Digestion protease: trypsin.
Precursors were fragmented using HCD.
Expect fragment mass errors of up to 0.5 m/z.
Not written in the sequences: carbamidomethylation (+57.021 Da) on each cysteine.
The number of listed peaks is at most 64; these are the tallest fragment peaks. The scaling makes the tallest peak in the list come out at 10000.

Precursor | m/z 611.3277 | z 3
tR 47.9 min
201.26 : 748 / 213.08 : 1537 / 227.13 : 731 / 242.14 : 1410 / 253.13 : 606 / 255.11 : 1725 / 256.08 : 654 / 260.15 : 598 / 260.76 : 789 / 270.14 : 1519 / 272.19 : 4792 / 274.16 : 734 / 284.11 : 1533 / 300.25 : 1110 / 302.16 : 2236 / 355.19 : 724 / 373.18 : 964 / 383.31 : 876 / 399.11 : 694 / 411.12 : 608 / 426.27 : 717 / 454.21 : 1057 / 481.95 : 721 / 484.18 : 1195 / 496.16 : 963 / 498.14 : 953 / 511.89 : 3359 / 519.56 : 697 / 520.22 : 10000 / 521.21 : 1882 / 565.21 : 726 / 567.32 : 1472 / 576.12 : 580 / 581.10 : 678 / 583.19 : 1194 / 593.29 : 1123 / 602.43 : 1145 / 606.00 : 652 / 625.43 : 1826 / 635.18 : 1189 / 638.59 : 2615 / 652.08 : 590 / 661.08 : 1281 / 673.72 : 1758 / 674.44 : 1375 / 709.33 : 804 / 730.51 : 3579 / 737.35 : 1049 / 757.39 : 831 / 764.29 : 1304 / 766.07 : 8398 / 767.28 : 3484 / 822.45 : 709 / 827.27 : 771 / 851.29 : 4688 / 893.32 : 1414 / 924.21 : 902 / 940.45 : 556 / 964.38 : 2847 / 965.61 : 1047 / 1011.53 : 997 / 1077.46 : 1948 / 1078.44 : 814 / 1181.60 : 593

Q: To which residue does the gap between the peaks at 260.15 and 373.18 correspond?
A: The observed gap, 113.03, agrees with the residue mass of leucine or isoleucine (L/I), 113.08.

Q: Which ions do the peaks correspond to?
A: 242.14 [y2-H2O]; 260.15 [y2]; 272.19 [a2]; 300.25 [b2]; 373.18 [y3]; 426.27 [y4-H2O]; 484.18 [a4]; 498.14 [b9 2+]; 511.89 [y15 3+]; 519.56 [y10 2+]; 565.21 [b5-H2O]; 583.19 [b5]; 625.43 [y12 2+]; 661.08 [y13 2+]; 709.33 [y7]; 730.51 [b14 2+]

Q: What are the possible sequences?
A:
* WIPDAPDLSQGAHALLK (99%)

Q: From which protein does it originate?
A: Uncharacterized protein YqeB (yqeB, P54447), residues 171 to 187.

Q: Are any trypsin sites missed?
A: Zero missed sites.